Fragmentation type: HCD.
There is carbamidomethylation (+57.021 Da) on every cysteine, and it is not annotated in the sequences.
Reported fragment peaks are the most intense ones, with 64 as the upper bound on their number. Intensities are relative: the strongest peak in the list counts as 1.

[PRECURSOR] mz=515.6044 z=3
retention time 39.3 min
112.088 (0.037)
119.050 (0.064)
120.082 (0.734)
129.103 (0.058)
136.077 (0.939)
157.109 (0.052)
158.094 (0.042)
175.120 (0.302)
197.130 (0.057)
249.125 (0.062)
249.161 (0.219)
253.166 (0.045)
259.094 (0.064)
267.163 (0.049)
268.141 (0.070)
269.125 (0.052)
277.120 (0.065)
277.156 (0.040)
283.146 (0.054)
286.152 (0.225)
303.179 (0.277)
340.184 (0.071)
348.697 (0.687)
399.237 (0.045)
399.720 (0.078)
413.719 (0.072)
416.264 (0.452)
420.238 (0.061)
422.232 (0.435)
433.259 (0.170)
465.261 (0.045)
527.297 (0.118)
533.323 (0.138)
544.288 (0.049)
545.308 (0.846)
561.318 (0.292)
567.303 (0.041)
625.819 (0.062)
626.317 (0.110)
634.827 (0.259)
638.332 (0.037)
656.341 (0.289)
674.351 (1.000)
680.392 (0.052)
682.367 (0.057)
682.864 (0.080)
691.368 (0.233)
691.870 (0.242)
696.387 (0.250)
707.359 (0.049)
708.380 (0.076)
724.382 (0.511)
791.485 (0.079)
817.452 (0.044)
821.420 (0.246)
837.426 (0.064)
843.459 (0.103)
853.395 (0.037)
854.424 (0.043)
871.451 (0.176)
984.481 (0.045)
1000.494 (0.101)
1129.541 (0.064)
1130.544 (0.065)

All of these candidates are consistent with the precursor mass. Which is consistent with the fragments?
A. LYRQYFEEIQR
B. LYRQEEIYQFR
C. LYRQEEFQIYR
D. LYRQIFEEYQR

(A)
Matched b and y ions: 15 for A, 6 for B, 6 for C and 7 for D.

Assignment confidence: secure
Marked peaks:
y1: 175.120
y2: 303.179
y3: 416.264
y4: 545.308
y5: 674.351
y6: 821.420
y7: 984.481
y9(2+): 634.827
b2: 277.156
b3: 433.259
b4: 561.318
b5: 724.382
b6: 871.451
b7: 1000.494
b8: 1129.541
y1-H2O: 157.109
y1-NH3: 158.094
y2-NH3: 286.152
y3-NH3: 399.237
y4-H2O: 527.297
y5-H2O: 656.341
y9-H2O(2+): 625.819
y9-NH3(2+): 626.317
b4-NH3: 544.288
b5-NH3: 707.359
b6-NH3: 854.424
a2: 249.161
a4: 533.323
a5: 696.387
a6: 843.459
int(FE-CO): 249.125
int(EE): 259.094
int(FE): 277.120
imm. R-NH3: 112.088
imm. F: 120.082
imm. Y: 136.077
b8+i: 1130.544